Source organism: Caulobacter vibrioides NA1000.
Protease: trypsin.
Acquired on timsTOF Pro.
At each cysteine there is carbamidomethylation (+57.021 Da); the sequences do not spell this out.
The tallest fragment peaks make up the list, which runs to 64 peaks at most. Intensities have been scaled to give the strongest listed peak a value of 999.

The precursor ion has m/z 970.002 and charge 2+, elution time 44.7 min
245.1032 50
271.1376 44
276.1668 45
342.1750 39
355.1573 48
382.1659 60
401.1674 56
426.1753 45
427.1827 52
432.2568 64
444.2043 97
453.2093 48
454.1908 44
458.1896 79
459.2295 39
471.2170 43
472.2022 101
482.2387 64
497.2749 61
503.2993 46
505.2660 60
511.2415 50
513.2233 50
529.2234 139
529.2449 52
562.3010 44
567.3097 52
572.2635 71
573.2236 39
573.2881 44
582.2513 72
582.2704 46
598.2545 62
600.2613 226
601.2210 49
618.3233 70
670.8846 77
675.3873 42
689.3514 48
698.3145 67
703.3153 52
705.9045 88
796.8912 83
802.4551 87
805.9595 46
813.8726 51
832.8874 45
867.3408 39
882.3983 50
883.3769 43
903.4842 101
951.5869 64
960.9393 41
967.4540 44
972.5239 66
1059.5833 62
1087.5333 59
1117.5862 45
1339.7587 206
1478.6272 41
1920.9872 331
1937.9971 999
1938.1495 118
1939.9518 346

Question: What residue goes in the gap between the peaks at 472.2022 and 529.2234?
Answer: Observed difference: 57.0212. Matching residue: glycine (G). Residue mass: 57.0215.

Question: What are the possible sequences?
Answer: AEEAAGAPLDIVIAN[+0.9840]AGVTR
Reliability: probable
Could also be: nothing close

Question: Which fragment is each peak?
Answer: 276.1668 (y2); 401.1674 (b4); 432.2568 (y4); 454.1908 (b5-18); 472.2022 (b5); 503.2993 (y5); 529.2234 (b6); 572.2635 (a7); 582.2513 (b7-18); 600.2613 (b7); 618.3233 (y6); 689.3514 (y7); 705.9045 (y14^2); 802.4551 (y8); 1339.7587 (y13)

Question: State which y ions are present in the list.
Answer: y2, y4, y5, y6, y7, y8, y13 and y14.

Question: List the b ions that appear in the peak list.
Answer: b4, b5, b6 and b7.

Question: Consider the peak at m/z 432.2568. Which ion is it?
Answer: That's y4 at m/z 432.2568, in other words the last 4 residues (GVTR), charge 1+.